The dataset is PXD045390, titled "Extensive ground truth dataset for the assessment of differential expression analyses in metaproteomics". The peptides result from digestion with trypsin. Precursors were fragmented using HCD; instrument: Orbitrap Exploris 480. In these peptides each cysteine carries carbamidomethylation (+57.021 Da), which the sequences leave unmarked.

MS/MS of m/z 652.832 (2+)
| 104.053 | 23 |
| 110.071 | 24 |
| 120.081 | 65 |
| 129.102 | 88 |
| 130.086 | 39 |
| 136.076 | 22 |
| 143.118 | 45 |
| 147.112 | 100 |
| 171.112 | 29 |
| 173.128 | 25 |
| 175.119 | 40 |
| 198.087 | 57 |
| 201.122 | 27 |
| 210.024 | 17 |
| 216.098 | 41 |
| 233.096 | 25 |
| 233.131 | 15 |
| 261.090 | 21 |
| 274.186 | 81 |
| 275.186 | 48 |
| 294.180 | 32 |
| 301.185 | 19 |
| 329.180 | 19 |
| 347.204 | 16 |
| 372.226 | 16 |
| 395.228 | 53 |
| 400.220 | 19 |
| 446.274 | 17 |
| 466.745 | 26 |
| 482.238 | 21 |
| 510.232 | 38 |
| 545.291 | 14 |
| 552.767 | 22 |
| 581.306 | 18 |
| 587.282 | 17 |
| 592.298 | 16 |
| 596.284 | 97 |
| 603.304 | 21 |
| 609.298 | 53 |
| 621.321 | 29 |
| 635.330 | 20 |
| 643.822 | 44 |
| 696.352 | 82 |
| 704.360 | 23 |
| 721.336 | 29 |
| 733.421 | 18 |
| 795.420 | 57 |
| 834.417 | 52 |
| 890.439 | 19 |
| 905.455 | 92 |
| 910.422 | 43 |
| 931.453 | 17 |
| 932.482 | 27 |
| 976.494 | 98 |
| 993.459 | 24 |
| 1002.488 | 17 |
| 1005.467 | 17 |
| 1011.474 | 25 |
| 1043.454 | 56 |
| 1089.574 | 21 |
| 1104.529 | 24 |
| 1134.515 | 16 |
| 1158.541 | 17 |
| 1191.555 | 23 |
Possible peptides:
1. ISGDHVSVDTFK	0.50
2. LSGDHVSVDTFK	0.50
Measured neutral mass: 1303.649 Da
Annotated peaks for the leading candidate:
| 104.053 | 23 | unknown
| 110.071 | 24 | H immonium
| 120.081 | 65 | F immonium
| 129.102 | 88 | y1-H2O+
| 130.086 | 39 | y1-NH3+
| 136.076 | 22 | unknown
| 143.118 | 45 | unknown
| 147.112 | 100 | y1+
| 171.112 | 29 | unknown
| 173.128 | 25 | a2+
| 175.119 | 40 | unknown
| 198.087 | 57 | unknown
| 201.122 | 27 | b2+
| 210.024 | 17 | unknown
| 216.098 | 41 | unknown
| 233.096 | 25 | unknown
| 233.131 | 15 | unknown
| 261.090 | 21 | unknown
| 274.186 | 81 | unknown
| 275.186 | 48 | unknown
| 294.180 | 32 | y2+
| 301.185 | 19 | unknown
| 329.180 | 19 | unknown
| 347.204 | 16 | unknown
| 372.226 | 16 | unknown
| 395.228 | 53 | y3+
| 400.220 | 19 | unknown
| 446.274 | 17 | unknown
| 466.745 | 26 | y8++
| 482.238 | 21 | a5+
| 510.232 | 38 | b5+
| 545.291 | 14 | unknown
| 552.767 | 22 | y10++
| 581.306 | 18 | a6+
| 587.282 | 17 | y11-H2O++
| 592.298 | 16 | y5-NH3+
| 596.284 | 97 | y11++
| 603.304 | 21 | unknown
| 609.298 | 53 | b6+
| 621.321 | 29 | unknown
| 635.330 | 20 | unknown
| 643.822 | 44 | precursor-H2O++
| 696.352 | 82 | y6+
| 704.360 | 23 | unknown
| 721.336 | 29 | unknown
| 733.421 | 18 | unknown
| 795.420 | 57 | y7+
| 834.417 | 52 | unknown
| 890.439 | 19 | unknown
| 905.455 | 92 | unknown
| 910.422 | 43 | b9+
| 931.453 | 17 | unknown
| 932.482 | 27 | y8+
| 976.494 | 98 | unknown
| 993.459 | 24 | b10-H2O+
| 1002.488 | 17 | unknown
| 1005.467 | 17 | unknown
| 1011.474 | 25 | b10+
| 1043.454 | 56 | unknown
| 1089.574 | 21 | unknown
| 1104.529 | 24 | y10+
| 1134.515 | 16 | unknown
| 1158.541 | 17 | b11+
| 1191.555 | 23 | y11+